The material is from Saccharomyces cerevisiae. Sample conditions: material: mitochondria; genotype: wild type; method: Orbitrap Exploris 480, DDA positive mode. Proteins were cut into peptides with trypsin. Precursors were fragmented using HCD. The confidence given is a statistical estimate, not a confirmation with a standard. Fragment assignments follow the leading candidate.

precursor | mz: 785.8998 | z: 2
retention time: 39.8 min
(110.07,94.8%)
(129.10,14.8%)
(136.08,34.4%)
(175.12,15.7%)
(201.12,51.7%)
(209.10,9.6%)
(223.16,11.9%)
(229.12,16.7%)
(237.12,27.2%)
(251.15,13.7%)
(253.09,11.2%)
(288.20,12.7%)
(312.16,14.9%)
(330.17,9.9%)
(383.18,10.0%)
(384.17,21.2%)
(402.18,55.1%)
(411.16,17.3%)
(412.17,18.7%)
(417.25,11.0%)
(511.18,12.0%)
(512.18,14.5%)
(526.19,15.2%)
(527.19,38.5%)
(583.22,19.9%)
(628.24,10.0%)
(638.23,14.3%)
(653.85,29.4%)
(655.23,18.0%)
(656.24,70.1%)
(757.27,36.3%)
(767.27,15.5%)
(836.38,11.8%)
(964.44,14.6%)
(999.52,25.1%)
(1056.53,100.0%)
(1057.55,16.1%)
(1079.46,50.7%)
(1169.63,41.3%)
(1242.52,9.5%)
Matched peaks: 110.07 immonium H, 136.08 immonium Y, 175.12 y1, 201.12 int(ID-28), 223.16 int(HL-28), 229.12 int(ID), 237.12 a2, 251.15 int(HL), 288.20 y2, 384.17 b3-18, 402.18 b3, 417.25 y3, 653.85 y11^2, 999.52 y8, 1056.53 y9, 1169.63 y10
First choice: TYHLGPQEIDEIR (prob. 0.99)
PTMs: none; Elemental formula: C69H107N19O23; Calculated mass: 1569.7787 Da; Precursor mass error: +4.0 ppm; Matched intensity: 54%; Cleavages seen: 7 of 12; Source protein: Large ribosomal subunit protein mL58 (MRPL20, P22354); Species: Saccharomyces cerevisiae; Observed mass: 1569.785 Da